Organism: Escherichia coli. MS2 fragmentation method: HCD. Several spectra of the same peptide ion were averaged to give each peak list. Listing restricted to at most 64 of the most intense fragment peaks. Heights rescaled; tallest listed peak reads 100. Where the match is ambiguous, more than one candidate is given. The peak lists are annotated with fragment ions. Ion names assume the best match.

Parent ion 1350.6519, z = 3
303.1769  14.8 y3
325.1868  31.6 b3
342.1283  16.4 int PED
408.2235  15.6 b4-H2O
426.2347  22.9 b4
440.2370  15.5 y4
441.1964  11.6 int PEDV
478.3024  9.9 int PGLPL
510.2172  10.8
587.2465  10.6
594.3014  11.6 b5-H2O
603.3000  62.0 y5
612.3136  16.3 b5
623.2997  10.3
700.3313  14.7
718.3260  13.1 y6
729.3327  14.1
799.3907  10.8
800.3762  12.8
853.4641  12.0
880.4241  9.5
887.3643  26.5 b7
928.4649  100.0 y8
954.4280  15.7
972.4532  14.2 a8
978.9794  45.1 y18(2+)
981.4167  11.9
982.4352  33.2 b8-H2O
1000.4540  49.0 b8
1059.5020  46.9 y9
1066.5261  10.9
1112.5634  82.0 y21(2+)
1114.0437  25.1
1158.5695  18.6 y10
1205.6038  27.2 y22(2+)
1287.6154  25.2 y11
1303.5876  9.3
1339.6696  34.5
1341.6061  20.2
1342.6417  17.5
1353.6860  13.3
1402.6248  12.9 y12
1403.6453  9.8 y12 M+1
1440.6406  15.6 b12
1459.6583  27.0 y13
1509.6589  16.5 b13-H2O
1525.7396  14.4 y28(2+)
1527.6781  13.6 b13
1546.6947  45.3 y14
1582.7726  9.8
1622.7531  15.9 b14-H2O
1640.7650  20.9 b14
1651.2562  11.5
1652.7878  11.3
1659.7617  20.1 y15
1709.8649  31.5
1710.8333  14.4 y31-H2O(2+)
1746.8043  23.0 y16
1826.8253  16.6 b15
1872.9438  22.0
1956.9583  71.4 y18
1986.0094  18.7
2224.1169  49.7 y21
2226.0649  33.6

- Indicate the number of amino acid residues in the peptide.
  36 residues.

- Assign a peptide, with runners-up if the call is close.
  PNITWC(cam)DLPEDVSLWPGLPLSLSGDEVMPLDYHAGR
Probability correct: 99%
Alternative assignments: none

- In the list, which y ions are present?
  y3, y4, y5, y6, y8, y9, y10, y11, y12, y13, y14, y15, y16, y18, y21, y22 and y28.

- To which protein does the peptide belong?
  Phosphoserine phosphatase (serB, P0AGB0), residues 2 to 37.

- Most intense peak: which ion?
  Ion: y8. m/z: 928.4649. Corresponds to the last 8 residues (PLDYHAGR), charge 1+.

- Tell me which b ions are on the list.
  b3, b4, b5, b7, b8, b12, b13, b14 and b15.